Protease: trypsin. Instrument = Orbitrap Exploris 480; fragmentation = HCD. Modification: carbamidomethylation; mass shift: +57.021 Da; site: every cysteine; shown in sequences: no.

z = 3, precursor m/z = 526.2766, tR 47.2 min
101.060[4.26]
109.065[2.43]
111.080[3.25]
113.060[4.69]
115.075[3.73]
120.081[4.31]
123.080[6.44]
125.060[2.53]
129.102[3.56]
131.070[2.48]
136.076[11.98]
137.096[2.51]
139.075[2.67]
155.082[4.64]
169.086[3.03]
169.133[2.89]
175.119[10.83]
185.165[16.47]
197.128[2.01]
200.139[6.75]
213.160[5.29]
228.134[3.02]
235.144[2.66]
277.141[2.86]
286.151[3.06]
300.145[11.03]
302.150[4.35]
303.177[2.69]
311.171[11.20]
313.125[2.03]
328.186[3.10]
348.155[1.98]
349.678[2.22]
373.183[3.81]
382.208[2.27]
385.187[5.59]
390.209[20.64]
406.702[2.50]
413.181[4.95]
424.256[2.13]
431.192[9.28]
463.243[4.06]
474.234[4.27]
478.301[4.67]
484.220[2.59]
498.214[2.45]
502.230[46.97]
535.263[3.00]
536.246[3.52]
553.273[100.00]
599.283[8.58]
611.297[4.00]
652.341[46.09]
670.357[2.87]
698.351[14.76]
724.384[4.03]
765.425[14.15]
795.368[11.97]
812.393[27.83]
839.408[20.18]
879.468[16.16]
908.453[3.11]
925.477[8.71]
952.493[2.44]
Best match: PGFEAPVNLVYSQR - 99%
Modifications: none; Formula: C72H109N19O21; Precursor mass error: +2.2 ppm; Bonds covered: 12 of 13; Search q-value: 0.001; Cleavage: one end was not made by the enzyme
Peak annotations: 175.12 [y1+] | 303.18 [y2+] | 390.21 [y3+] | 553.27 [y4+] | 277.14 [y4++] | 652.34 [y5+] | 765.43 [y6+] | 879.47 [y7+] | 155.08 [b2+] | 302.15 [b3+] | 431.19 [b4+] | 502.23 [b5+] | 599.28 [b6+] | 698.35 [b7+] | 812.39 [b8+] | 925.48 [b9+] | 286.15 [y2-NH3+] | 373.18 [y3-NH3+] | 535.26 [y4-H2O+] | 536.25 [y4-NH3+] | 413.18 [b4-H2O+] | 484.22 [b5-H2O+] | 795.37 [b8-NH3+] | 908.45 [b9-NH3+] | 474.23 [a5+] | 670.36 [a7+] | 169.13 [internal PV-CO] | 185.17 [internal LV-CO] | 197.13 [internal PV] | 200.14 [internal NL-CO] | 213.16 [internal LV] | 228.13 [internal NL] | 311.17 [internal PVN] | 348.16 [internal FEA] | 382.21 [internal APVN] | 424.26 [internal PVNL] | 120.08 [immonium F] | 136.08 [immonium Y]